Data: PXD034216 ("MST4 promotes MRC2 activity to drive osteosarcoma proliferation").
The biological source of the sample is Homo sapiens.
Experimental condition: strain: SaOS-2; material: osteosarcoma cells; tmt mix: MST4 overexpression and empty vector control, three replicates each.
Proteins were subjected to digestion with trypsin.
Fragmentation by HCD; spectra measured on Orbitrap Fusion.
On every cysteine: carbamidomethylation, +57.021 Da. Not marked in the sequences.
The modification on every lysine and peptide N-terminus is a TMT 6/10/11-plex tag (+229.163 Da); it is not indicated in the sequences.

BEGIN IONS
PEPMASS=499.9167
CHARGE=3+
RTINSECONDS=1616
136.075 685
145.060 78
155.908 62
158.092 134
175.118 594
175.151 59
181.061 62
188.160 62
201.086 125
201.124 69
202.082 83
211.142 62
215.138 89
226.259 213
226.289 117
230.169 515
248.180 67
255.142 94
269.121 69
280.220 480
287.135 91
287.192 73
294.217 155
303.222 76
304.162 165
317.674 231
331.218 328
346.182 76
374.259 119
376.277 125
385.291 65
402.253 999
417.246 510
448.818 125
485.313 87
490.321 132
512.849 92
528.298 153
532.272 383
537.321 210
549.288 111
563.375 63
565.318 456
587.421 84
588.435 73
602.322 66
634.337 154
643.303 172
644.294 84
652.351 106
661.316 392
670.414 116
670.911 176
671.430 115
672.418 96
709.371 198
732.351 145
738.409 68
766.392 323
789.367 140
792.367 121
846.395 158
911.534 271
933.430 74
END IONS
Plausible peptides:
1. TAYSGGAEDLER (prob. 99%)
Modified residues: only the fixed ones; Chemical formula: C60[13C]4H101N16[15N]O24; Theoretical neutral mass: 1496.7310 Da; Precursor error: -1.8 ppm; Backbone bonds with an ion: 11 of 11; Taxon: Homo sapiens; Neutral mass: 1496.728 Da
Annotated peaks: y1 at 175.118, y2 at 304.162, y3 at 417.246, y4 at 532.272, y5 at 661.316, y6 at 732.351, y7 at 789.367, y8 at 846.395, y9 at 933.430, b1 at 331.218, b2 at 402.253, b3 at 565.318, b4 at 652.351, b5 at 709.371, b6 at 766.392, y1-NH3 at 158.092, y2-NH3 at 287.135, y5-H2O at 643.303, y5-NH3 at 644.294, b4-H2O at 634.337, a1 at 303.222, a2 at 374.259, a3 at 537.321, int. SG at 145.060, int. AE at 201.086, int. SGG at 202.082, Y immonium at 136.075, intact tag at 230.169